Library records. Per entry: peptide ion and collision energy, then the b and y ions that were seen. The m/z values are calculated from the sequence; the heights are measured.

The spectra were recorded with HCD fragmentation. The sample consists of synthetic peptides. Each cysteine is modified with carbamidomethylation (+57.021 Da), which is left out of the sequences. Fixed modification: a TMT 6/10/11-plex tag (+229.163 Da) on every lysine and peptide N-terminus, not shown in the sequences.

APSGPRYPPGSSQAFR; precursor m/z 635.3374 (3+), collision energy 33
175.1190[51] "y1"
301.2073[55] "b1"
322.1874[6] "y2"
393.2245[3] "y3"
398.2374[100] "b6(2+)"
425.2143[10] "y8(2+)"
473.7407[70] "y9(2+)"
479.7690[40] "b7(2+)"
485.2921[9] "b3"
521.2831[3] "y4"
528.2954[11] "b8(2+)"
542.3136[23] "b4"
555.2723[4] "y10(2+)"
605.3325[12] "b10(2+)"
608.3151[7] "y5"
648.8485[18] "b11(2+)"
681.8493[5] "y12(2+)"
692.3646[14] "b12(2+)"
710.3600[7] "y13(2+)"
752.3686[6] "y7"
756.3939[31] "b13(2+)"
791.9124[38] "b14(2+)"
802.4024[81] "y15(2+)"
849.4213[30] "y8"
865.4466[31] "b15(2+)"
946.4741[53] "y9"
1109.5375[15] "y10"

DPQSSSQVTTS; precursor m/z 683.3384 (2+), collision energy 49
106.0499[2] "y1"
207.0975[9] "y2"
345.1971[100] "b1"
442.2499[13] "b2"
570.3085[38] "b3"
657.3405[17] "b4"
744.3726[11] "b5"
831.4046[7] "b6"
959.4631[5] "b7"

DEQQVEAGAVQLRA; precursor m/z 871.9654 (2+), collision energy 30
345.1971[100] "b1"
474.2397[100] "b2"
602.2983[67] "b3"
714.4257[33] "y7"
730.3569[67] "b4"
785.4628[67] "y8"
827.4415[33] "b13(2+)"
829.4253[67] "b5"
914.5054[67] "y9"
958.4679[67] "b6"